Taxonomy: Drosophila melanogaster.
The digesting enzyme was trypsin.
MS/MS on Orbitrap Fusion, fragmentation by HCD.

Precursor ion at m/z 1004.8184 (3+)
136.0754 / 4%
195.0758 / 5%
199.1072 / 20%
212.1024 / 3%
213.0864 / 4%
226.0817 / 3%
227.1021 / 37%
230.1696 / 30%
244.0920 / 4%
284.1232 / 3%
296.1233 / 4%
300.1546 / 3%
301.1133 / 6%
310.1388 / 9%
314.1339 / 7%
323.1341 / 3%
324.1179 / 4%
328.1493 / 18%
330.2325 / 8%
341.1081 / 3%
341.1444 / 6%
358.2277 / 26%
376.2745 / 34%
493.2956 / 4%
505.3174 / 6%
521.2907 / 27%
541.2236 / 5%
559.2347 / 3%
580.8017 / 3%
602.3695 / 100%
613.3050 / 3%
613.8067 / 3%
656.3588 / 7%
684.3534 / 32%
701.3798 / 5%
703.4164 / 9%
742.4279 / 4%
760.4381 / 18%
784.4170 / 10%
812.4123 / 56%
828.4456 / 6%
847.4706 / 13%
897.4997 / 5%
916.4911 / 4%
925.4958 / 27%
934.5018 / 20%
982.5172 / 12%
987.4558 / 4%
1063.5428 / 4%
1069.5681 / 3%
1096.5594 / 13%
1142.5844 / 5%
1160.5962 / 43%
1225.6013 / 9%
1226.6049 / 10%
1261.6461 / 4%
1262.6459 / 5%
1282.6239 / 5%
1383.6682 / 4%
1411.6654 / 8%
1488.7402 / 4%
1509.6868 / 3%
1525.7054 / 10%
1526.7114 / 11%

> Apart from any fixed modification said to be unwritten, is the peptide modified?
Yes. Modification(s): a TMT 6/10/11-plex tag on the N-terminus and a TMT 6/10/11-plex tag on K23.

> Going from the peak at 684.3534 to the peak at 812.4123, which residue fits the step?
The gap comes to 128.0589. The residue that fits is glutamine (Q), residue mass 128.0586.

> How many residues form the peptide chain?
23 residues in total.

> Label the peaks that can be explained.
y1 +K(tmt) at 376.2745 | y2 +E at 505.3174 | y3 +P at 602.3695 | y4 +T at 703.4164 | y5 +G at 760.4381 | y6 +S at 847.4706 | y7 +S at 934.5018 | y8 +E at 1063.5428 | y9 +P at 1160.5962 | y9²⁺ at 580.8017 | y10 +T at 1261.6461 | b1 +(tmt)-Q at 358.2277 | b2 +Y at 521.2907 | b3 +Y at 684.3534 | b4 +Q at 812.4123 | b5 +L at 925.4958 | b6 +G at 982.5172 | b7 +N at 1096.5594 | b8 +E at 1225.6013 | b9 +G at 1282.6239 | b10 +E at 1411.6654 | b11 +N at 1525.7054 | y5-H2O at 742.4279 | y7-H2O at 916.4911 | y9-H2O at 1142.5844 | a1 at 330.2325 | a2 at 493.2956 | a3 at 656.3588 | a4 at 784.4170 | a5 at 897.4997 | a10 at 1383.6682 | internal TP at 199.1072 | internal NP at 212.1024 | internal NE-H2O at 226.0817 | internal PE at 227.1021 | internal NE at 244.0920 | internal PES-H2O at 296.1233 | internal GNE at 301.1133 | internal PET-H2O at 310.1388 | internal PES at 314.1339 | internal ENP-H2O at 323.1341 | internal PET at 328.1493 | internal ENP at 341.1444 | internal PESSGT at 559.2347 | Imm-Y at 136.0754 | intact tag at 230.1696 | b8+i at 1226.6049 | y10+i at 1262.6459 | b11+i at 1526.7114

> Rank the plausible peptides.
(tmt)-QYYQLGNEGENPETPESSGTPEK(tmt) (0.99)